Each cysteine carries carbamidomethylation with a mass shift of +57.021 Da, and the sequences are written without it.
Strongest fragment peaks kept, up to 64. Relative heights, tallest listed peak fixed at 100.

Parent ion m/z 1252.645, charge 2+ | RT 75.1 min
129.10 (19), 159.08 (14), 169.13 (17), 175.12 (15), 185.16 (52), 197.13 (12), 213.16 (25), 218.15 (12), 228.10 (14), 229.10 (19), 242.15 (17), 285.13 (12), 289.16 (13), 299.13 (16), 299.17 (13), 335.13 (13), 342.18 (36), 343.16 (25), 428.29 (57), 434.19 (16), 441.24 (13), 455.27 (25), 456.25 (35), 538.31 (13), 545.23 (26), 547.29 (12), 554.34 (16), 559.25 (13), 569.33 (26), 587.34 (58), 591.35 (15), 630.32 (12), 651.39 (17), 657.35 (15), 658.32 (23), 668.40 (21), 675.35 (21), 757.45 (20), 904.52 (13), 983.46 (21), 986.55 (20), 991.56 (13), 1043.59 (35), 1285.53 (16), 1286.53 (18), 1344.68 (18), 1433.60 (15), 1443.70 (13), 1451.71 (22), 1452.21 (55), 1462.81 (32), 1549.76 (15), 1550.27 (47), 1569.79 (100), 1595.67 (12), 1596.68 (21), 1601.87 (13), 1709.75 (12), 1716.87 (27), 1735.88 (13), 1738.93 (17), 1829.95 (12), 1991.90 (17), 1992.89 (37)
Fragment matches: y5 (587.34) | y7 +GL (757.45) | y9 +TQ (986.55) | y12 +GWD (1344.68) | y14 +PQ (1569.79) | y15 +F (1716.87) | y16 +L (1829.95) | b2 +LQ (242.15) | b3 +G (299.17) | b6 +YNV (675.35) | y1-H2O (129.10) | y5-H2O (569.33) | b5-NH3 (559.25) | b6-NH3 (658.32) | int. GYN (335.13)
Top candidate: LQGYNVLFPQGWDTQGLPTELK
Probability: 0.90
Matched intensity: 28% | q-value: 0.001 | Order not fixed by the main ion series: L1-Q2, Y4-V6, P9-Q10, G11-D13, T14-Q15, G16-L17, P18-K22

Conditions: Sample conditions: organism: Metallosphaera javensis and Candidatus Micrarchaeota ARM-1; material: whole cells; treatment: co-culture with symbiont ARM-1. The sample was digested using trypsin. Run on Orbitrap Exploris 480, fragmented with HCD.